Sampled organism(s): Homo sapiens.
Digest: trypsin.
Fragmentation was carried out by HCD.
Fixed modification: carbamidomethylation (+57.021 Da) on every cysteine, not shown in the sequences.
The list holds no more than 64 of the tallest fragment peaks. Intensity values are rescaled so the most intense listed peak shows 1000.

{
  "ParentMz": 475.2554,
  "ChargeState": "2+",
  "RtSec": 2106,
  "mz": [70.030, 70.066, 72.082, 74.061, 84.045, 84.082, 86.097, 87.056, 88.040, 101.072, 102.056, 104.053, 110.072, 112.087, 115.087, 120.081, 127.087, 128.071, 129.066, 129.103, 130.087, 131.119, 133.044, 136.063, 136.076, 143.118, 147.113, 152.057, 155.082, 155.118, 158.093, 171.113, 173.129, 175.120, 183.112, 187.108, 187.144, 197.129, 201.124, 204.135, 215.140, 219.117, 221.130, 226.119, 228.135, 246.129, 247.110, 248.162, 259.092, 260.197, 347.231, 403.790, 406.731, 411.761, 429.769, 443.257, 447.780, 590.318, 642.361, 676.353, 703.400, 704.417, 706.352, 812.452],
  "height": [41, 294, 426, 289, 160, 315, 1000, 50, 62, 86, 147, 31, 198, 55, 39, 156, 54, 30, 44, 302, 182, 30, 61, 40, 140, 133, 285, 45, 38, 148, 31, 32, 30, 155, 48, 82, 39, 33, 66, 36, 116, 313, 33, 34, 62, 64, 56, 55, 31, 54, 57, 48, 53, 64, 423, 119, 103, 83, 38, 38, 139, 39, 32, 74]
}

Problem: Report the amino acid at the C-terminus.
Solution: K = lysine.

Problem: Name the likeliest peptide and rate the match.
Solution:
1) M[Oxidation]VLNESLK [0.99]

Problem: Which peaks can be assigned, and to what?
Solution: 72.082 immonium V; 84.045 immonium E-18; 84.082 immonium K-17; 86.097 immonium L/I; 87.056 immonium N; 102.056 immonium E; 104.053 immonium M; 129.103 y1-18; 130.087 y1-17; 147.113 y1; 183.112 b2-64; 219.117 a2; 247.110 b2; 260.197 y2; 347.231 y3; 443.257 parent-64^2; 590.318 y5; 703.400 y6

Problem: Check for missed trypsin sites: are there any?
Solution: None present.

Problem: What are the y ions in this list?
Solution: y1, y2, y3, y5 and y6.

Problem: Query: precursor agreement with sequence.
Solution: The deviation from the calculated m/z of 475.2548 is +1.3 ppm.

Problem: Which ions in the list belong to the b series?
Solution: b2.